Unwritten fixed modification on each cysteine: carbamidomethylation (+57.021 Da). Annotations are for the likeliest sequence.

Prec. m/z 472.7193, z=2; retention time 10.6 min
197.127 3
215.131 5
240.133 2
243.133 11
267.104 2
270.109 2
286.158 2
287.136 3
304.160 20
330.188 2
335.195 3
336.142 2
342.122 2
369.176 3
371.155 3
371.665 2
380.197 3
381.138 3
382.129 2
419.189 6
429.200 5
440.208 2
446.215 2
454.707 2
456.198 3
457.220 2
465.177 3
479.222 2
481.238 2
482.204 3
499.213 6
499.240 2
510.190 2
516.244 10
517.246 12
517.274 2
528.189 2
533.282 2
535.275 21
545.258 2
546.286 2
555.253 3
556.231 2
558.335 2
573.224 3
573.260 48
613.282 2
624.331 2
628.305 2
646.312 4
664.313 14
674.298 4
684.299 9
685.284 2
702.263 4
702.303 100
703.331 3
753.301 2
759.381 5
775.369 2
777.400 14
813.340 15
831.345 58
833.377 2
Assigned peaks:
- 243.133: b2
- 270.109: int(GPD)
- 287.136: y5(2+)
- 304.160: y2
- 419.189: y3
- 429.200: b4
- 499.213: y4-NH3
- 516.244: y4
- 555.253: y5-H2O
- 556.231: y5-NH3
- 573.260: y5
- 684.299: y6-H2O
- 685.284: y6-NH3
- 702.303: y6
- 813.340: y7-H2O
- 831.345: y7
Proposed peptides: {"IEEGPDER": "99%"}
Modifications: none
Mass error: -0.7 ppm
Matched intensity: 64%
Cleavages seen: 6 of 7
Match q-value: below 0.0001
From protein: Cation/multidrug efflux pump, AcrB family (acrB3, A0A0H3C7I8)
Species: Caulobacter vibrioides
Neutral mass: 943.424 Da

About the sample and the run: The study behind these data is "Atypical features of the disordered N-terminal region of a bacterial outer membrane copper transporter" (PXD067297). The sample was obtained from Caulobacter vibrioides NA1000. Sample conditions: strain: NA1000; medium: PYE. Proteins were subjected to digestion with trypsin. Data acquired on timsTOF Pro.